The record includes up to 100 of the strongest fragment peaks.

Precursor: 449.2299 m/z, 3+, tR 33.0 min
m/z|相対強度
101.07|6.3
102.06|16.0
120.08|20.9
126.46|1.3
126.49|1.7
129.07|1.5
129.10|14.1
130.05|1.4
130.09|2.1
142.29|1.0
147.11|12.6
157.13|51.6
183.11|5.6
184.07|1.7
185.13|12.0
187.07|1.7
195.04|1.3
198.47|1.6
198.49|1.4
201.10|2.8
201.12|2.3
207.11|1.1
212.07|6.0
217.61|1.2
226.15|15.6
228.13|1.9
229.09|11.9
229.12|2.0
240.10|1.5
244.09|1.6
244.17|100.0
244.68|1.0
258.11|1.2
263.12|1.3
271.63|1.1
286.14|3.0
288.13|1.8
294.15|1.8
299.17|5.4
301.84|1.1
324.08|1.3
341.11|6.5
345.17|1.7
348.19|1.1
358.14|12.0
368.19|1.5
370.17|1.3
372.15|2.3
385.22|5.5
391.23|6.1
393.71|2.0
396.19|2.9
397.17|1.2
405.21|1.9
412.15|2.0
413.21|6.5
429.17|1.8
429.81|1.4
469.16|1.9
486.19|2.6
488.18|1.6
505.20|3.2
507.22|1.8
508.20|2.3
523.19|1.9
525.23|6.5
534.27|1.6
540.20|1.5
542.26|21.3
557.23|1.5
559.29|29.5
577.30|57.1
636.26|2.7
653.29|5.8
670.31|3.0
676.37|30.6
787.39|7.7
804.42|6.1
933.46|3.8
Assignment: AINNEQVEGFPK
Probability: 99%
Mods: none | Monoisotopic mass: 1344.6674 Da | Precursor mass error: +0.4 ppm | Intensity explained: 86% | Backbone bonds with an ion: 9 of 11 | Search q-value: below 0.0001 | Protein: Elongation factor 3 (SMACR_03040, A0A8S8ZNZ7) | Protein's organism: Sordaria macrospora | Stretches of unproven order: A1-I2, E8-G9
Interpreted peaks: 244.17 [y2], 577.30 [y5], 157.13 [a2], 676.37 [y6], 559.29 [y5-H2O], 542.26 [b5], 120.08 [imm(F)], 102.06 [imm(E)], 226.15 [y2-H2O], 129.10 [y1-H2O], 147.11 [y1], 358.14 [int(NNE)], 185.13 [b2], 229.09 [int(NN)], 787.39 [y7-NH3], 525.23 [b5-NH3], 413.21 [b4], 101.07 [imm(Q)], 804.42 [y7], 391.23 [y3], 653.29 [b6-NH3], 299.17 [b3], 933.46 [y8], 670.31 [b6], 286.14 [int(VEG)], 396.19 [b4-NH3], 201.10 [int(NN-CO)], 486.19 [int(NNEQ)], 201.12 [int(VE-CO)], 372.15 [int(NEQ)], 130.09 [y1-NH3], 393.71 [y7-H2O++], 229.12 [int(VE)], 228.13 [int(IN)], 187.07 [int(EG)], 244.09 [int(NE)], 240.10 [int(EQ-H2O)], 258.11 [int(EQ)]

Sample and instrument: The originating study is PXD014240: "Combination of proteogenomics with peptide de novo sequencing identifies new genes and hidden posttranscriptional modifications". The sample originates from Sordaria macrospora. Peptides were produced with trypsin as the protease.